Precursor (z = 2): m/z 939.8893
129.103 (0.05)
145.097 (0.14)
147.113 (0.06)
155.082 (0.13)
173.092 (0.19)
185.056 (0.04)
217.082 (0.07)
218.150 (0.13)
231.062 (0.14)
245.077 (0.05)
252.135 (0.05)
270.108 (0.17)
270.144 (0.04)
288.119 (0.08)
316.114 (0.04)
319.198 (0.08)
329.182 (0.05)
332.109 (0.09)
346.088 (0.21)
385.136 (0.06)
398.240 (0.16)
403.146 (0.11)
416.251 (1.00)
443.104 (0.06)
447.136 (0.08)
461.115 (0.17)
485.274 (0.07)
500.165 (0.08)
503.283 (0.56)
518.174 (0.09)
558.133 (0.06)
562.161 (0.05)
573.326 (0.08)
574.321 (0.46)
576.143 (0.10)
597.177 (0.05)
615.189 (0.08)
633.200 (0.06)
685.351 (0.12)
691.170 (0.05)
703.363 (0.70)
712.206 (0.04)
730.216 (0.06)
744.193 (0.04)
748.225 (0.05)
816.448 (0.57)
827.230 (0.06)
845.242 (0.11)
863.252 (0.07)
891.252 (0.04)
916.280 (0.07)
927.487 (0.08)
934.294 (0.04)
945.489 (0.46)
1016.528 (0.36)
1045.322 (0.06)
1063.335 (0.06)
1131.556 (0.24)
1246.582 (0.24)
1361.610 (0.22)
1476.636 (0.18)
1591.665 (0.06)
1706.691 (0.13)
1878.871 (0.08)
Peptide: ATDDDDDDAEIEASPTAK (0.99)
Elemental formula: C74H115N19O38; Cleavages seen: 16 of 17; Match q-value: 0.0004; Precursor neutral mass: 1877.764 Da; Residues the ladder does not order: A1-T2
Interpreted peaks:
y1: 147.113
y2: 218.150
y3: 319.198
y4: 416.251
y5: 503.283
y6: 574.321
y7: 703.363
y8: 816.448
y9: 945.489
y10: 1016.528
y11: 1131.556
y12: 1246.582
y13: 1361.610
y14: 1476.636
y15: 1591.665
y16: 1706.691
b2: 173.092
b3: 288.119
b4: 403.146
b5: 518.174
b6: 633.200
b7: 748.225
b8: 863.252
b9: 934.294
b10: 1063.335
y1-H2O: 129.103
y4-H2O: 398.240
y5-H2O: 485.274
y7-H2O: 685.351
y9-H2O: 927.487
b2-H2O: 155.082
b3-H2O: 270.108
b4-H2O: 385.136
b5-H2O: 500.165
b6-H2O: 615.189
b7-H2O: 730.216
b8-H2O: 845.242
b9-H2O: 916.280
b10-H2O: 1045.322
a2: 145.097
int. TD: 217.082
int. DD: 231.062
int. PTA-H2O: 252.135
int. PTA: 270.144
int. DAE: 316.114
int. TDD: 332.109
int. DDD: 346.088
int. TDDD: 447.136
int. DDDD: 461.115

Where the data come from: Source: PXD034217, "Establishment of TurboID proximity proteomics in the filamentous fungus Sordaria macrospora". Sample from Sordaria macrospora. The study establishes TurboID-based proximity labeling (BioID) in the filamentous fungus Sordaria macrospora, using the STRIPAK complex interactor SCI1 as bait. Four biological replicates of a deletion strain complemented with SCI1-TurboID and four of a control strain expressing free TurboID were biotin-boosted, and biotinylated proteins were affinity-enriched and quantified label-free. Sample details: material: mycelium; medium: Sordaria Westergaard's medium with 50 nM biotin and 40 mg/L arginine; time: 4 days growth; treatment: biotin boost 10 µM, 30 min; extract: biotin affinity purification (Strep-Tactin). Proteins were proteolysed with trypsin. Run on Q Exactive HF. Charge deconvolution was applied to those fragments whose charge was readable.